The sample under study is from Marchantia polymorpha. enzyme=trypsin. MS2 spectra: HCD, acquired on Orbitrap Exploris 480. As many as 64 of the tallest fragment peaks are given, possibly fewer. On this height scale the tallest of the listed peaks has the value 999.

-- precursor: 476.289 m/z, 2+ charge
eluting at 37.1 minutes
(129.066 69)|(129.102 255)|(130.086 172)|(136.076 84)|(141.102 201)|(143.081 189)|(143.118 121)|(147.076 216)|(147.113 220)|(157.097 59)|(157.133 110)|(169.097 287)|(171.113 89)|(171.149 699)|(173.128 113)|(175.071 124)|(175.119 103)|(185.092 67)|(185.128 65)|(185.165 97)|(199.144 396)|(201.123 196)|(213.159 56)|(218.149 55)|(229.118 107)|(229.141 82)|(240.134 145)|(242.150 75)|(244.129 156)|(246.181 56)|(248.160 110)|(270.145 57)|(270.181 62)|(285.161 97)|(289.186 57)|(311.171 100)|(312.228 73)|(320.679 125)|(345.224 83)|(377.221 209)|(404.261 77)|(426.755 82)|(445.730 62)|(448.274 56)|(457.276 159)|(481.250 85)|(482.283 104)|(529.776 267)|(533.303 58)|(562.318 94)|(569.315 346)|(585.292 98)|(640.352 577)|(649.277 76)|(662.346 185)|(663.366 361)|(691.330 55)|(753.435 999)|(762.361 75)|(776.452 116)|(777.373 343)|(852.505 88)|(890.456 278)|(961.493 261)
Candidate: VVLASHLGR, confident
PTMs: none
Elemental formula: C42H74N14O11
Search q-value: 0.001
Observed mass: 950.563 Da
Order not shown by the fragments: L7-G8
Explained peaks:
(129.066 69) [?]|(129.102 255) [?]|(130.086 172) [?]|(136.076 84) [?]|(141.102 201) [?]|(143.081 189) [?]|(143.118 121) [?]|(147.076 216) [?]|(147.113 220) [?]|(157.097 59) [?]|(157.133 110) [?]|(169.097 287) [?]|(171.113 89) [?]|(171.149 699) [a2+]|(173.128 113) [?]|(175.071 124) [?]|(175.119 103) [y1+]|(185.092 67) [?]|(185.128 65) [?]|(185.165 97) [?]|(199.144 396) [b2+]|(201.123 196) [?]|(213.159 56) [?]|(218.149 55) [?]|(229.118 107) [?]|(229.141 82) [?]|(240.134 145) [?]|(242.150 75) [?]|(244.129 156) [?]|(246.181 56) [?]|(248.160 110) [?]|(270.145 57) [?]|(270.181 62) [?]|(285.161 97) [y5++]|(289.186 57) [?]|(311.171 100) [?]|(312.228 73) [b3+]|(320.679 125) [y6++]|(345.224 83) [y3+]|(377.221 209) [y7++]|(404.261 77) [?]|(426.755 82) [y8++]|(445.730 62) [?]|(448.274 56) [?]|(457.276 159) [?]|(481.250 85) [?]|(482.283 104) [y4+]|(529.776 267) [?]|(533.303 58) [?]|(562.318 94) [?]|(569.315 346) [y5+]|(585.292 98) [?]|(640.352 577) [y6+]|(649.277 76) [?]|(662.346 185) [?]|(663.366 361) [?]|(691.330 55) [?]|(753.435 999) [y7+]|(762.361 75) [?]|(776.452 116) [?]|(777.373 343) [?]|(852.505 88) [y8+]|(890.456 278) [?]|(961.493 261) [?]